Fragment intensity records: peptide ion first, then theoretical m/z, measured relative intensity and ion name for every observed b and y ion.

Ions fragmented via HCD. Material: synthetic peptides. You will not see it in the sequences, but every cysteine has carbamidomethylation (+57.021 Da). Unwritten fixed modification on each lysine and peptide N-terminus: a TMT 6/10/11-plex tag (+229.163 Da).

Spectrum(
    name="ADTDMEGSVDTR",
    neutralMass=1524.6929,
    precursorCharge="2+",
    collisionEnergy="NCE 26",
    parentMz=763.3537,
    ms2=[
    (175.119, 3, "y1"),
    (276.167, 64, "y2"),
    (301.207, 2, "b1"),
    (391.194, 1, "y3"),
    (416.234, 8, "b2"),
    (517.282, 1, "b3"),
    (632.309, 12, "b4"),
    (634.315, 5, "y6"),
    (763.349, 999, "b5"),
    (892.392, 5, "b6"),
    (894.399, 8, "y8"),
    (949.413, 1, "b7"),
    (1009.425, 1, "y9"),
    (1036.445, 1, "b8"),
    (1110.473, 4, "y10"),
    (1135.514, 1, "b9"),
    (1225.500, 2, "y11"),
    (1250.541, 35, "b10"),
    (1351.589, 1, "b11")
]
)

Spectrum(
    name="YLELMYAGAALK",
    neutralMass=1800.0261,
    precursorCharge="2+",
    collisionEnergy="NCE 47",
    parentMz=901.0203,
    ms2=[
    (376.276, 400, "y1"),
    (393.234, 939, "b1"),
    (489.360, 140, "y2"),
    (506.318, 460, "b2"),
    (560.397, 110, "y3"),
    (631.434, 30, "y4"),
    (635.360, 999, "b3"),
    (688.456, 60, "y5"),
    (748.444, 410, "b4"),
    (759.493, 50, "y6"),
    (879.485, 170, "b5"),
    (922.556, 20, "y7"),
    (1042.548, 50, "b6"),
    (1053.596, 10, "y8"),
    (1113.585, 10, "b7"),
    (1170.607, 20, "b8")
]
)

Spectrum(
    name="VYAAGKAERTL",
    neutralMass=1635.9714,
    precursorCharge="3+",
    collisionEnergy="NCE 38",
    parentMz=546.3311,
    ms2=[
    (132.102, 100, "y1"),
    (233.150, 200, "y2"),
    (329.239, 539, "b1"),
    (389.251, 300, "y3"),
    (473.798, 30, "y6^2"),
    (492.302, 290, "b2"),
    (502.309, 110, "y7^2"),
    (518.293, 30, "y4"),
    (524.831, 589, "b6^2"),
    (537.827, 150, "y8^2"),
    (560.350, 410, "b7^2"),
    (563.339, 390, "b3"),
    (573.346, 250, "y9^2"),
    (589.330, 80, "y5"),
    (624.871, 649, "b8^2"),
    (634.376, 160, "b4"),
    (654.877, 999, "y10^2"),
    (691.398, 40, "b5"),
    (1003.610, 50, "y7"),
    (1074.647, 40, "y8"),
    (1145.684, 40, "y9"),
    (1308.747, 30, "y10")
]
)

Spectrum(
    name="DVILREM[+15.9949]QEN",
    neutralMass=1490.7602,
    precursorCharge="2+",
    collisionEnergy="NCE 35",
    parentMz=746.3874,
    ms2=[
    (133.061, 180, "y1"),
    (262.103, 60, "y2"),
    (345.197, 999, "b1"),
    (390.162, 30, "y3"),
    (413.771, 320, "b5^2"),
    (444.266, 480, "b2"),
    (478.292, 230, "b6^2"),
    (551.810, 40, "b7^2"),
    (557.350, 769, "b3"),
    (615.839, 40, "b8^2"),
    (670.434, 370, "b4"),
    (680.361, 150, "b9^2"),
    (826.535, 10, "b5"),
    (935.425, 20, "y7"),
    (955.577, 20, "b6"),
    (1048.509, 20, "y8"),
    (1147.578, 30, "y9")
]
)

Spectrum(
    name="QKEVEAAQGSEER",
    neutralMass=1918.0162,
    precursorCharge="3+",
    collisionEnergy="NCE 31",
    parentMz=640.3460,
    ms2=[
    (175.119, 519, "y1"),
    (304.162, 959, "y2"),
    (358.229, 80, "b1"),
    (422.768, 460, "b3^2"),
    (472.302, 330, "b4^2"),
    (536.824, 609, "b5^2"),
    (572.342, 420, "b6^2"),
    (577.258, 170, "y5"),
    (607.861, 470, "b7^2"),
    (671.890, 330, "b8^2"),
    (700.401, 270, "b9^2"),
    (705.316, 150, "y6"),
    (743.917, 240, "b10^2"),
    (776.353, 180, "y7"),
    (781.405, 260, "y12^2"),
    (808.438, 999, "b11^2"),
    (847.390, 270, "y8"),
    (872.960, 529, "b12^2"),
    (976.433, 240, "y9"),
    (1075.501, 150, "y10")
]
)

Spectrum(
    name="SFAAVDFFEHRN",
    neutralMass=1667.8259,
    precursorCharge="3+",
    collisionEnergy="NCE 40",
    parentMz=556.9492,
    ms2=[
    (213.614, 70, "y3^2"),
    (289.162, 140, "y2"),
    (317.202, 150, "b1"),
    (351.670, 70, "y5^2"),
    (425.204, 30, "y6^2"),
    (426.221, 619, "y3"),
    (464.271, 390, "b2"),
    (482.717, 10, "y7^2"),
    (535.308, 959, "b3"),
    (555.263, 330, "y4"),
    (606.345, 999, "b4"),
    (702.332, 300, "y5"),
    (705.413, 90, "b5"),
    (820.440, 380, "b6"),
    (849.400, 180, "y6"),
    (964.427, 150, "y7"),
    (967.509, 20, "b7"),
    (1063.496, 20, "y8")
]
)

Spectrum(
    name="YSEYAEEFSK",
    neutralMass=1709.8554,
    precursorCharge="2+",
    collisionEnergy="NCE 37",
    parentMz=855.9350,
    ms2=[
    (376.276, 579, "y1"),
    (393.234, 749, "b1"),
    (463.308, 629, "y2"),
    (480.266, 460, "b2"),
    (609.308, 999, "b3"),
    (610.376, 539, "y3"),
    (739.419, 370, "y4"),
    (772.371, 599, "b4"),
    (843.409, 430, "b5"),
    (868.461, 260, "y5"),
    (939.498, 290, "y6"),
    (972.451, 470, "b6"),
    (1101.494, 440, "b7"),
    (1102.562, 280, "y7"),
    (1231.604, 70, "y8"),
    (1248.562, 130, "b8"),
    (1318.636, 200, "y9"),
    (1335.594, 60, "b9")
]
)

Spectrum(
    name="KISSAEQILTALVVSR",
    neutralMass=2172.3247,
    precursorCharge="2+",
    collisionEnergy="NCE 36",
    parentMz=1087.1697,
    ms2=[
    (175.119, 390, "y1"),
    (262.151, 160, "y2"),
    (361.219, 100, "y3"),
    (460.288, 100, "y4"),
    (573.372, 110, "y5"),
    (587.428, 999, "b1"),
    (644.409, 250, "y6"),
    (658.403, 689, "b8^2"),
    (700.512, 330, "b2"),
    (714.945, 569, "b9^2"),
    (745.457, 210, "y7"),
    (765.469, 509, "b10^2"),
    (787.544, 160, "b3"),
    (800.987, 440, "b11^2"),
    (857.529, 400, "b12^2"),
    (858.541, 210, "y8"),
    (874.576, 100, "b4"),
    (907.064, 130, "b13^2"),
    (945.613, 150, "b5"),
    (956.598, 60, "b14^2"),
    (971.625, 140, "y9"),
    (1000.114, 50, "b15^2"),
    (1074.656, 280, "b6"),
    (1099.683, 320, "y10"),
    (1202.714, 290, "b7"),
    (1228.726, 190, "y11"),
    (1299.763, 150, "y12"),
    (1315.799, 250, "b8"),
    (1386.795, 210, "y13"),
    (1428.883, 170, "b9"),
    (1473.827, 519, "y14"),
    (1529.930, 90, "b10"),
    (1586.911, 500, "y15"),
    (1600.967, 80, "b11"),
    (1714.052, 90, "b12"),
    (1813.120, 60, "b13"),
    (1999.220, 70, "b15")
]
)